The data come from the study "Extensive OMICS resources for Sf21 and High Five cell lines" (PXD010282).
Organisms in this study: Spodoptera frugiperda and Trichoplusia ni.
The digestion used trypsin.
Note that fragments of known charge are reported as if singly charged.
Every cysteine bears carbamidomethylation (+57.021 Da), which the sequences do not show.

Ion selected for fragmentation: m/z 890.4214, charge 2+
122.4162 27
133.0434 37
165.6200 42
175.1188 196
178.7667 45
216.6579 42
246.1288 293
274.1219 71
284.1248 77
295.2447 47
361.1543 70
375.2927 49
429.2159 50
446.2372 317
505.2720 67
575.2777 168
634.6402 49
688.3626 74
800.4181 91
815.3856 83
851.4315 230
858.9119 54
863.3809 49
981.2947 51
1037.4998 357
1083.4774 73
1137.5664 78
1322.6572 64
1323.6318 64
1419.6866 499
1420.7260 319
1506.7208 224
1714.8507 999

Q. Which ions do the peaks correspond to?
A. y1 +R 175.1188, y4 +PSS 446.2372, y5 +E 575.2777, y6 +L 688.3626, y7 +Y 851.4315, y8 +W 1037.4998, y12 1419.6866, y13 +S 1506.7208, b2 +CL 274.1219, b3 +S 361.1543, a1 133.0434, a2 246.1288, internal PGE 284.1248

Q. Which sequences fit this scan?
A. CLSPGEVWYLEPSSR (confidence 99%)

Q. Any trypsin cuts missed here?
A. Missed cleavages: none.

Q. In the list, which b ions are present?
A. b2 and b3.

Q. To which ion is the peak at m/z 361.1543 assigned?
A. The signal at m/z 361.1543 is annotated b3: the first 3 residues (CLS), charge 1+.